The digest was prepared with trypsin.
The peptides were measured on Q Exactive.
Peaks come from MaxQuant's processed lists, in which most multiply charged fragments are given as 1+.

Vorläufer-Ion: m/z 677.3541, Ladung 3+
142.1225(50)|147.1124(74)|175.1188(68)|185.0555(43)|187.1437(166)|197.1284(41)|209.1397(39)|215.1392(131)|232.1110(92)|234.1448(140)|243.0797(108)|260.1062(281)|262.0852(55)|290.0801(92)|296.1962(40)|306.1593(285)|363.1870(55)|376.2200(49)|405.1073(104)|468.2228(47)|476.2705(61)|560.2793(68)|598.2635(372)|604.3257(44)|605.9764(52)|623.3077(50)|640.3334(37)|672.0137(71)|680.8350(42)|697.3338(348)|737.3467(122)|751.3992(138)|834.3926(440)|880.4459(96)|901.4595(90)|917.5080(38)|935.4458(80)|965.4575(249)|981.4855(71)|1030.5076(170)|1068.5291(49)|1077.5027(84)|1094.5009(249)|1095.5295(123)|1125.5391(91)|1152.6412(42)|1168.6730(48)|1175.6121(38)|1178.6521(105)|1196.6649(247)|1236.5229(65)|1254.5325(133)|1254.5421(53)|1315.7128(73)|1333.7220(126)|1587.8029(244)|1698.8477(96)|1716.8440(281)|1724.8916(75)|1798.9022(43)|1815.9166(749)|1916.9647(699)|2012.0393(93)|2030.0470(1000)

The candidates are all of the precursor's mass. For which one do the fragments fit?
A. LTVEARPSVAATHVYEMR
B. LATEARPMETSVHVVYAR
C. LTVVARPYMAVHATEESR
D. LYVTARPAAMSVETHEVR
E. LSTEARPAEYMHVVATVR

Answer: A (LTVEARPSVAATHVYEMR).

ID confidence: confident, 99%
What each peak is:
  175.1188 y1+
  187.1437 a2+
  197.1284 b2-H2O+
  215.1392 b2+
  296.1962 b3-H2O+
  306.1593 y2+
  468.2228 y7++
  598.2635 y4+
  605.9764 y16+++
  623.3077 y11-H2O++
  680.8350 y12++
  697.3338 y5+
  834.3926 y6+
  935.4458 y7+
  1168.6730 a12+
  1178.6521 b12-H2O+
  1196.6649 b12+
  1315.7128 b13-H2O+
  1333.7220 b13+
  1587.8029 y14+
  1698.8477 y15-H2O+
  1716.8440 y15+
  1724.8916 b16+
  1798.9022 y16-NH3+
  1815.9166 y16+
  1916.9647 y17+
  2030.0470 precursor+